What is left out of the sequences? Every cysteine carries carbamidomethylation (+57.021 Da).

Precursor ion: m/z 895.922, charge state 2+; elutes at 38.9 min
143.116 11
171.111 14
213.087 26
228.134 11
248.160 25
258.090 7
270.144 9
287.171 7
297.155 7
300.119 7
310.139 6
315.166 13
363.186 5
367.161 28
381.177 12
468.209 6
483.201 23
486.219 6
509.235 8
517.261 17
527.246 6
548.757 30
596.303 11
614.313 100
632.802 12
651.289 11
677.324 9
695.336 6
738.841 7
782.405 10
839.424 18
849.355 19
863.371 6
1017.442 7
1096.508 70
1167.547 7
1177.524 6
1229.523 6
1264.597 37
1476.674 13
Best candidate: GLGSPDPAPCGPAPPGN(+0.98)TK [high]
Molecular formula: C76H119N21O27S; Monoisotopic mass: 1789.8305 Da; Intensity explained: 90%; Protein: B-cell scaffold protein with ankyrin repeats (BANK1, Q8NDB2); Organism: Homo sapiens; Observed mass: 1789.829 Da
Ion assignments: y2 +TK at 248.16 | y3 +N(+0.98) at 363.19 | y5 +PG at 517.26 | y6 +P at 614.31 | y8 +PA at 782.41 | y9 +G at 839.42 | y11 +PC at 1096.51 | y11(2+) at 548.76 | y12 +A at 1167.55 | y13 +P at 1264.60 | y13(2+) at 632.80 | y15 +PD at 1476.67 | y15(2+) at 738.84 | b2 +GL at 171.11 | b3 +G at 228.13 | b4 +S at 315.17 | b6 +PD at 527.25 | b8 +PA at 695.34 | b13 at 1177.52 | y6-18 at 596.30 | b4-18 at 297.16 | b6-18 at 509.24 | b8-18 at 677.32 | a2 at 143.12 | a4 at 287.17 | internal-PD at 213.09 | internal-PC at 258.09 | internal-SPD at 300.12 | internal-PDP at 310.14 | internal-PPGN(+0.98) at 367.16 | internal-PDPA at 381.18 | internal-PPGN(+0.98)T at 468.21 | internal-PAPCG at 483.20

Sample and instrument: Organism of origin: Homo sapiens. Sample conditions: clinical group: histologically normal; time: adult; material: B cells; extract: basic reversed-phase peptide fractionation; method: basic reversed-phase fractionation, LTQ Orbitrap Elite; fraction: 19. The enzyme used for digestion was trypsin. Fragmentation type: HCD.